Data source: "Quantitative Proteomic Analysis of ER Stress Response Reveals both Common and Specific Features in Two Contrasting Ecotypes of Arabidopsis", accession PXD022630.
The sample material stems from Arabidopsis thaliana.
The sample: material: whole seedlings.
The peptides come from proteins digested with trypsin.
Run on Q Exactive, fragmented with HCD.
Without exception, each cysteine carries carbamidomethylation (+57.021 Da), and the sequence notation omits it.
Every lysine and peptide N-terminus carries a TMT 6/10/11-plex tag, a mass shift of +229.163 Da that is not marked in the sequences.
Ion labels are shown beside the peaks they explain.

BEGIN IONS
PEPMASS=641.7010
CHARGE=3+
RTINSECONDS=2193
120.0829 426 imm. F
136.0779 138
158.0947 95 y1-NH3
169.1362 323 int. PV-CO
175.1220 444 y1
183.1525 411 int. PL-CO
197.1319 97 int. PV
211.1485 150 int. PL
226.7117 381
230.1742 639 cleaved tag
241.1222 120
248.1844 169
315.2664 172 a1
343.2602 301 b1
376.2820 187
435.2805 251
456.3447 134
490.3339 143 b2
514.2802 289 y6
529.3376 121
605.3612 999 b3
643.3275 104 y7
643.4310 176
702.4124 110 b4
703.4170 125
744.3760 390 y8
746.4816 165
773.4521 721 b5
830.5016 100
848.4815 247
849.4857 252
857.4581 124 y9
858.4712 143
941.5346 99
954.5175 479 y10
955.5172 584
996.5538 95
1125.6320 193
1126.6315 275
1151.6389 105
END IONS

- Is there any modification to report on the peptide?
  Nope.

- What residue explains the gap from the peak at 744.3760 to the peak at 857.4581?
  Observed 113.0821, residue mass 113.0841, matched to leucine or isoleucine (L/I).

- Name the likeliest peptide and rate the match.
  IFDPAPVPLTEGGPAGR (firm, 99%)

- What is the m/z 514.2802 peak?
  What appears at m/z 514.2802 is y6, namely the last 6 residues (GGPAGR), charge 1+.

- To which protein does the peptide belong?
  Probable pre-mRNA-splicing factor ATP-dependent RNA helicase DEAH3 (At2g47250, O22899), residues 330 to 346; number of other genes with the same peptide: 2.

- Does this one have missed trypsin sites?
  None.

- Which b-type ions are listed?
  b1, b2, b3, b4 and b5.